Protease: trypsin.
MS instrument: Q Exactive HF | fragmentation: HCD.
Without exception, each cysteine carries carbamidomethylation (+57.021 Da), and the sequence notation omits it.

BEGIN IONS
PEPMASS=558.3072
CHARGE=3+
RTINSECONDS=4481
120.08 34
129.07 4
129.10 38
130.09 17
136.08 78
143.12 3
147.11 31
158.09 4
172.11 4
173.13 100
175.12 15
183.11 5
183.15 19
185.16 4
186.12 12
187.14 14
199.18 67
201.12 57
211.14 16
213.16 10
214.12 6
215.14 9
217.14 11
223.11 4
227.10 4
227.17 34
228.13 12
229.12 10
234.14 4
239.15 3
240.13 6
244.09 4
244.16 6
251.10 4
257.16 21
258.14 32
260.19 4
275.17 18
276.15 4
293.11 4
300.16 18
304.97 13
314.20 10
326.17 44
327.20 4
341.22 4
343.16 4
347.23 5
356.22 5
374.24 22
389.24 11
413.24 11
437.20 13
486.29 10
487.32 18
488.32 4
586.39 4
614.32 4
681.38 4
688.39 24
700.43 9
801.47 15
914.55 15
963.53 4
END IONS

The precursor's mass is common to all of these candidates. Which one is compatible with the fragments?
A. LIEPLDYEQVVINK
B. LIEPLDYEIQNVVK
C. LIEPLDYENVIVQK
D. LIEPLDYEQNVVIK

Choice C (LIEPLDYENVIVQK). Looking at matched b and y ions, we get 6 for A, 6 for B, 10 for C and 6 for D.

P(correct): 99%
Peak identities:
136.08 imm(Y)
199.18 a2
326.17 int PLD
129.10 y1-H2O
227.17 b2
258.14 y2-NH3
147.11 y1
374.24 y3
257.16 y2-H2O
275.17 y2
487.32 y4
130.09 y1-NH3
700.43 y6
244.16 y4++
356.22 b3
586.39 y5
681.38 b6
343.16 int ENV
327.20 int NVI
341.22 int IVQ
Likely interfering peptide: SILIGEILEK (2+, m/z 557.84): b2 201.12, y2 276.15, b3 314.20, y3 389.24, y6 688.39, y7 801.47, y8 914.55